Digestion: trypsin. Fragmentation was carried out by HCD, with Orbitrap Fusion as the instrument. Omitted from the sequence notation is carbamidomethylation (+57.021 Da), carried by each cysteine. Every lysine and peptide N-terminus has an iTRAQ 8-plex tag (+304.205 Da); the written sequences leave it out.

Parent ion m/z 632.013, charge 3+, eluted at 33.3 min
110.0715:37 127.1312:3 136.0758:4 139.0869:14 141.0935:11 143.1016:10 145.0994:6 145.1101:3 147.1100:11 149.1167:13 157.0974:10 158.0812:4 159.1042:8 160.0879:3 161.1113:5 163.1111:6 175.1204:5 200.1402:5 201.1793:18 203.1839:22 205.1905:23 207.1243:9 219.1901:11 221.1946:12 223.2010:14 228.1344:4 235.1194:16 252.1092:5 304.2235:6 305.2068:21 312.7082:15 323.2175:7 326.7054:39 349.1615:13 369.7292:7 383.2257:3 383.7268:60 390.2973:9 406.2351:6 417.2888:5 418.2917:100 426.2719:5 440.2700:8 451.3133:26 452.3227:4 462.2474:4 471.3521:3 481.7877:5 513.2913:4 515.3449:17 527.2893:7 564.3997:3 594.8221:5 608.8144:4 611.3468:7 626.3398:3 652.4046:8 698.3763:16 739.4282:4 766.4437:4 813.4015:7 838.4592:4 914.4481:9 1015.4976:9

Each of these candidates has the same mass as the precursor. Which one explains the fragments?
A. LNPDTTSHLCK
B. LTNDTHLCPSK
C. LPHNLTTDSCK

C
The matched b and y ions number 3 for A, 2 for B and 13 for C.

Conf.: very high
Fragment annotation:
m/z 110.0715: Imm-H
m/z 207.1243: internal PH-CO
m/z 228.1344: internal NL
m/z 235.1194: internal PH
m/z 252.1092: internal HN
m/z 326.7054: b3++
m/z 349.1615: internal PHN
m/z 383.7268: b4++
m/z 390.2973: a1+
m/z 418.2917: b1+
m/z 440.2700: b5++
m/z 451.3133: y1+
m/z 481.7877: b6-H2O++
m/z 515.3449: b2+
m/z 611.3468: y2+
m/z 626.3398: precursor-NH3+++
m/z 652.4046: b3+
m/z 698.3763: y3+
m/z 766.4437: b4+
m/z 813.4015: y4+
m/z 914.4481: y5+
m/z 1015.4976: y6+